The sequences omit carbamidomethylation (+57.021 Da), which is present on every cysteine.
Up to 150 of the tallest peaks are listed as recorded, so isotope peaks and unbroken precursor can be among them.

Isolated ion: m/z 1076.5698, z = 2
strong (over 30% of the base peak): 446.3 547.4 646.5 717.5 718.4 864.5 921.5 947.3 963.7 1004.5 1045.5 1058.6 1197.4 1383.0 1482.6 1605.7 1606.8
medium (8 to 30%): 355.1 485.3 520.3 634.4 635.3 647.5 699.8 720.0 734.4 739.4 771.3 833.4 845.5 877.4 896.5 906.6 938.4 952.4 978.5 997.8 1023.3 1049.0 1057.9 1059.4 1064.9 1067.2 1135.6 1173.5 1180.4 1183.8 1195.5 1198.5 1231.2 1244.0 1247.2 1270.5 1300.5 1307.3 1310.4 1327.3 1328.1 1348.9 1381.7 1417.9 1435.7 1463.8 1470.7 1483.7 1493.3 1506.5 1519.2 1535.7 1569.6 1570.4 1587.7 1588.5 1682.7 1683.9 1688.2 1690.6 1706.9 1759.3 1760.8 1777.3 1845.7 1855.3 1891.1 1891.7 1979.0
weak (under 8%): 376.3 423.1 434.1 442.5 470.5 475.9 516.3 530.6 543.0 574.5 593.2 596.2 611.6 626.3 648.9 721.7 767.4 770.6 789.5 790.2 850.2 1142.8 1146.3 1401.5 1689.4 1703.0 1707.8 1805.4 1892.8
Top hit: ASTPISITALEM[Oxidation]GFAVTAISR
Conf.: very strong
Mods: oxidation on M12 | Backbone bonds with an ion: 13 of 20 | Protein match: Immunoglobulin superfamily member 3 (IGSF3, O75054) | Taxon: Homo sapiens
Peak assignments: 446.3 [y4]; 470.5 [b5]; 547.4 [y5]; 646.5 [y6]; 647.5 [y6 M+1]; 717.5 [y7]; 771.3 [b8]; 789.5 [y15-H2O++]; 864.5 [y8]; 921.5 [y9]; 947.3 [y18++]; 997.8 [y19++]; 1197.4 [y11]; 1198.5 [y11 M+1]; 1270.5 [b13-H2O]; 1381.7 [y13]; 1435.7 [b14]; 1482.6 [y14]; 1483.7 [y14 M+1]; 1587.7 [b16-H2O]; 1605.7 [b16]; 1606.8 [b16 M+1]; 1682.7 [y16]; 1683.9 [y16 M+1]; 1706.9 [b17]; 1707.8 [b17 M+1]; 1891.1 [b19]

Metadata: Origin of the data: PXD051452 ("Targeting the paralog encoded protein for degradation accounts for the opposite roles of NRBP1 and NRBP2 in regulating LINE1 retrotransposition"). The sample is from Homo sapiens. Sample details: strain: MCF-7; material: cells; extract: immunoprecipitate, in-gel trypsin digest. Proteolysis: trypsin. Expect fragment mass errors of up to 0.5 m/z.